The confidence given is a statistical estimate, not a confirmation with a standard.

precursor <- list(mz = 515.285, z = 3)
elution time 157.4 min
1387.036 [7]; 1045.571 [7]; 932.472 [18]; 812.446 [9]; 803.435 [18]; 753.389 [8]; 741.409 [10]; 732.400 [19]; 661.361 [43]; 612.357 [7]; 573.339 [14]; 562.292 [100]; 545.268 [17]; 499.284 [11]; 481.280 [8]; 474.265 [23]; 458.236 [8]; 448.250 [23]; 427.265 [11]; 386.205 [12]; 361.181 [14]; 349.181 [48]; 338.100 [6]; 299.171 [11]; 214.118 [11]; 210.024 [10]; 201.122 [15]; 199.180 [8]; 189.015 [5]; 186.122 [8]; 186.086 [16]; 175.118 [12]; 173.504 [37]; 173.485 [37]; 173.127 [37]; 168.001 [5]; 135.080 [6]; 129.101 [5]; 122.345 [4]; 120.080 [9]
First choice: SLGQILEAAVNVSSR
Certainty: 0.99
Monoisotopic mass: 1542.8366 Da
Backbone bonds with an ion: 11 of 14
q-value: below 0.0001
From protein: Maestro heat-like repeat-containing protein family member 1 (Mroh1, E0CZ22)
Location: 286-300
Organism: Mus musculus
Residues the ladder does not order: S1-L2, G3-Q4
Interpreted peaks:
y1 175.118
y3 349.181
y4 448.250
y5 562.292
y6 661.361
y7 732.400
y8 803.435
y9 932.472
y10 1045.571
b2 201.122
b4 386.205
b5 499.284
b7 741.409
b8 812.446
y5-NH3 545.268
y9-NH3^2 458.236
b5-H2O 481.280
a2 173.127
int GQ 186.086
int VN-CO 186.122
int VN 214.118
int LGQ 299.171

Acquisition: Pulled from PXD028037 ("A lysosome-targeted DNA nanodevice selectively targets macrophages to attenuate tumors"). Sampled organism(s): Mus musculus. The proteins had been digested by trypsin. Spectra from Orbitrap Fusion Lumos, fragmentation method HCD.